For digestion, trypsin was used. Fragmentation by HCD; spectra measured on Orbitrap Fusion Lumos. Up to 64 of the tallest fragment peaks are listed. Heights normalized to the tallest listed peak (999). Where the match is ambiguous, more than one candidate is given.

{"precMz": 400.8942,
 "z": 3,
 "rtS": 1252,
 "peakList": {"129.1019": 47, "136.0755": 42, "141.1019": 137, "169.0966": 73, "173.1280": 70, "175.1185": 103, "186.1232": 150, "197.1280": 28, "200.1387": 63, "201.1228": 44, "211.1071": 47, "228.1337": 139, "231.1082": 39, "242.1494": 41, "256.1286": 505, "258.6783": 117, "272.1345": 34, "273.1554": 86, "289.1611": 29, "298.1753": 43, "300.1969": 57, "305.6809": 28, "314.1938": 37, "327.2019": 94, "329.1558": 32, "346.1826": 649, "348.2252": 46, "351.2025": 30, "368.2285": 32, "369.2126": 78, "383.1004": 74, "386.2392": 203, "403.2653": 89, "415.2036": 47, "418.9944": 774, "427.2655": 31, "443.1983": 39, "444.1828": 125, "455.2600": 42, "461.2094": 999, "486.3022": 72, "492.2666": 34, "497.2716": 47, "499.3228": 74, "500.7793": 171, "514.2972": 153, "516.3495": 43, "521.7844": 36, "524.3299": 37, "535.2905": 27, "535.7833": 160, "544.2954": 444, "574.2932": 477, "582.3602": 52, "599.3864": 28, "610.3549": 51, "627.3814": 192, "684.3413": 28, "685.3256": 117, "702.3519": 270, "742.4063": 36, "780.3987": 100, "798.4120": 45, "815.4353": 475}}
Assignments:
y1 +R	175.1185
y5	574.2932
y7 +QL	815.4353
b2 +SK(cam)	273.1554
b3 +L	386.2392
b4 +Q	514.2972
b5 +L	627.3814
b5²⁺	314.1938
y7-NH3	798.4120
b2-NH3	256.1286
b3-H2O	368.2285
b3-NH3	369.2126
b4-NH3	497.2716
b5-NH3	610.3549
b5-NH3²⁺	305.6809
a4	486.3022
a5	599.3864
int(K(cam)LQ)	427.2655
Potential peptides:
1. SK(cam)LQLQPSSR (confidence 70%)